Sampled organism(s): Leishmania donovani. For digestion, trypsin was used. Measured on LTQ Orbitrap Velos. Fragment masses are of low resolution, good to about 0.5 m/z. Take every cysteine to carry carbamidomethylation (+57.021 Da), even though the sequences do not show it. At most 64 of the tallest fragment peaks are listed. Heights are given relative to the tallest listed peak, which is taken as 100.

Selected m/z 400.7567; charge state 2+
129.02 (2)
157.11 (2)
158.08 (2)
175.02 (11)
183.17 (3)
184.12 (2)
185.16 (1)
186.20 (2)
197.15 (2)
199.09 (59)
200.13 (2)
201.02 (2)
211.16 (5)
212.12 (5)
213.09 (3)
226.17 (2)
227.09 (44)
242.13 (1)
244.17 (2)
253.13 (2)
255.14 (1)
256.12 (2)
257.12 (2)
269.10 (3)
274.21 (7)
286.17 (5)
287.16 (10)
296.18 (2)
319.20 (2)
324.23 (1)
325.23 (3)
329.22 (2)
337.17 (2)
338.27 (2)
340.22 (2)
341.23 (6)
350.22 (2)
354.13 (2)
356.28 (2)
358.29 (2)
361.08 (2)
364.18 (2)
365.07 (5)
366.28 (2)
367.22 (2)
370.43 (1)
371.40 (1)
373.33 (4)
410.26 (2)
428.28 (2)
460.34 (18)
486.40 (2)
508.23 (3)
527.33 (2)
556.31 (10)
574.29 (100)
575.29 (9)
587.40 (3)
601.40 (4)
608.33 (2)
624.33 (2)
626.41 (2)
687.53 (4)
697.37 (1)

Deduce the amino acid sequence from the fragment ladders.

The precursor ion (m/z 400.7567, charge 2+) has a neutral mass of 799.499 Da.

The y ladder begins at 19.018 (water plus a proton) and is read from the C-terminus:
y1 175.02: +156.00 = R
y2 274.21: +99.19 = V
y3 373.33: +99.12 = V
y4 460.34: +87.01 = S
y5 574.29: +113.95 = N
y6 687.53: +113.24 = L/I
Last y ion to MH+: 112.98 = L/I

b series, reading in from the N-terminus, initial value a proton (1.007):
b2 227.09: +226.08 = a gap (could be E + P, or L/I + L/I, in either order)
b3 341.23: +114.14 = N
b(n) 527.33: +186.10 = a gap (could be W, or A + D, or E + G, or S + V, in either order)
Between the last b ion and the whole peptide (MH+ - H2O): 255.17 = a gap (could be R + V, in either order)

Peptide matched to the spectrum: LLNSVVR, computed mass 799.492 Da. These steps cannot tell L from I.

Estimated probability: 99%
Assigned peaks: y1-H2O 157.11; y1-NH3 158.08; y1 175.02; a2 199.09; b2 227.09; y2-NH3 257.12; y2 274.21; b3 341.23; y3-NH3 356.28; y3 373.33; y4 460.34; b5 527.33; y5-H2O 556.31; y5 574.29; y5 isotope 575.29; b6-H2O 608.33; y6 687.53